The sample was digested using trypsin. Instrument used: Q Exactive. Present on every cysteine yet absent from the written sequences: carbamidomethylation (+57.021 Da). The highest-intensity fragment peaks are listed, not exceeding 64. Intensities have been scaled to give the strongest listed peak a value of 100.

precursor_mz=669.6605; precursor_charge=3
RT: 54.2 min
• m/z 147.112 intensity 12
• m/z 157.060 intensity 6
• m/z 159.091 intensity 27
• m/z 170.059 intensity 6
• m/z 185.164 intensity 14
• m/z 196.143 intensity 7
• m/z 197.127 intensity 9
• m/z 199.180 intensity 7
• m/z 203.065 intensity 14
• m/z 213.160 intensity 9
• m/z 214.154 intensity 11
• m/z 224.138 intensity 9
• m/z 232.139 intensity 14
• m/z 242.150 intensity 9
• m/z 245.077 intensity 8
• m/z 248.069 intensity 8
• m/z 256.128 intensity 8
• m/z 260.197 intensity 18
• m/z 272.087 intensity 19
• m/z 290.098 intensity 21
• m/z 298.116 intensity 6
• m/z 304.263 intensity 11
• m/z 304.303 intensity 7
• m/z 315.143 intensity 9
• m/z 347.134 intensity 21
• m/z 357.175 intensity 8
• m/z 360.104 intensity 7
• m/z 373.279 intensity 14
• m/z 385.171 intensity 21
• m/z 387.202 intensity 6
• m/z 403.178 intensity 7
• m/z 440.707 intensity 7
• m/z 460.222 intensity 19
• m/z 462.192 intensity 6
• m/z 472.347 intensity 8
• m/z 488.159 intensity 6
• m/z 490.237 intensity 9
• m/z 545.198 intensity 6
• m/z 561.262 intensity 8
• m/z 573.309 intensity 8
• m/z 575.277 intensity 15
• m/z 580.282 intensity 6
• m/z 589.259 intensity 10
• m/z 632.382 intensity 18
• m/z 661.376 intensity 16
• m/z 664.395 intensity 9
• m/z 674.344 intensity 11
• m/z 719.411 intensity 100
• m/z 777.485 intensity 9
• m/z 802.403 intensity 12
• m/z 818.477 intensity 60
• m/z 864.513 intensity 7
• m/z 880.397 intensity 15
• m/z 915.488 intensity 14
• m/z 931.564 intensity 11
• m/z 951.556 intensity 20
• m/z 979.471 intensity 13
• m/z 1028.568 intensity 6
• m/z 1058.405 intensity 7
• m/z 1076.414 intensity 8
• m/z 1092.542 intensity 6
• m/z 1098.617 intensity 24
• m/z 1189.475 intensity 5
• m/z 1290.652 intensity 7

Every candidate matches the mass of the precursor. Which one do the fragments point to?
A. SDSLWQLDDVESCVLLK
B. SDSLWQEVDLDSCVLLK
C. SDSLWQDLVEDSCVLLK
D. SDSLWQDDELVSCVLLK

D. Matched ions (b and y): 11 for A, 11 for B, 11 for C and 14 for D.

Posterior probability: 0.99
Identified fragments: y1 (147.112); imm W (159.091); LV-CO internal (185.164); b2 (203.065); LV internal (213.160); DE internal (245.077); SC internal (248.069); y2 (260.197); b3-H2O (272.087); b3 (290.098); WQ internal (315.143); DDE internal (360.104); y3 (373.279); b4-H2O (385.171); SLW internal (387.202); b4 (403.178); LVSC internal (460.222); y4 (472.347); QDDE internal (488.159); WQDD internal (545.198); a5 (561.262); b5 (589.259); y5 (632.382); y6 (719.411); y7 (818.477); y8 (931.564); b9-H2O (1058.405); b9 (1076.414); y11 (1290.652)